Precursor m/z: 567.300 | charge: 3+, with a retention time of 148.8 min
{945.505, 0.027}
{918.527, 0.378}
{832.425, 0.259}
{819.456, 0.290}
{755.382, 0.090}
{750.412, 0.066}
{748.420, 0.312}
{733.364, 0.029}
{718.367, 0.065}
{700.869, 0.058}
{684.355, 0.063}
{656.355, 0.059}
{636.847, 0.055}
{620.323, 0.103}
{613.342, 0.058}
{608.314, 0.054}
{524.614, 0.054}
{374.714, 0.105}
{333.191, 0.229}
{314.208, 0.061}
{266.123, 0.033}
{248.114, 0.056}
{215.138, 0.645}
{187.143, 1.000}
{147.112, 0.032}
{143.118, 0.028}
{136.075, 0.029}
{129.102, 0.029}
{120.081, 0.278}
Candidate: GAHGITAFIVERDWK
Match confidence: 0.99
Other possibilities: -
Theoretical neutral mass: 1698.8842 Da | Explained intensity: 27% | Bond coverage: 8 of 14 | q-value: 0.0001 | Order not fixed by the main ion series: G1-A2, G4-A7, E11-D13
Marked peaks:
{945.505, 0.027} <y7>
{918.527, 0.378} <?>
{832.425, 0.259} <y6>
{819.456, 0.290} <?>
{755.382, 0.090} <b8>
{750.412, 0.066} <?>
{748.420, 0.312} <?>
{733.364, 0.029} <y5>
{718.367, 0.065} <?>
{700.869, 0.058} <?>
{684.355, 0.063} <b13++>
{656.355, 0.059} <?>
{636.847, 0.055} <?>
{620.323, 0.103} <?>
{613.342, 0.058} <?>
{608.314, 0.054} <b7>
{524.614, 0.054} <y13+++>
{374.714, 0.105} <?>
{333.191, 0.229} <y2>
{314.208, 0.061} <?>
{266.123, 0.033} <b3>
{248.114, 0.056} <b3-H2O>
{215.138, 0.645} <?>
{187.143, 1.000} <?>
{147.112, 0.032} <y1>
{143.118, 0.028} <?>
{136.075, 0.029} <?>
{129.102, 0.029} <y1-H2O>
{120.081, 0.278} <imm(F)>

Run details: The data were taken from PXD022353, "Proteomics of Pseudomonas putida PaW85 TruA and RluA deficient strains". Taxon: Pseudomonas putida KT2440. Experimental condition: strain: PaW85 (KT2440 isogenic); material: whole cells; genotype: truA deletion; medium: M9 glucose + casamino acids; time: mid-log phase. Peptides were produced with trypsin as the protease. Spectra from LTQ Orbitrap XL.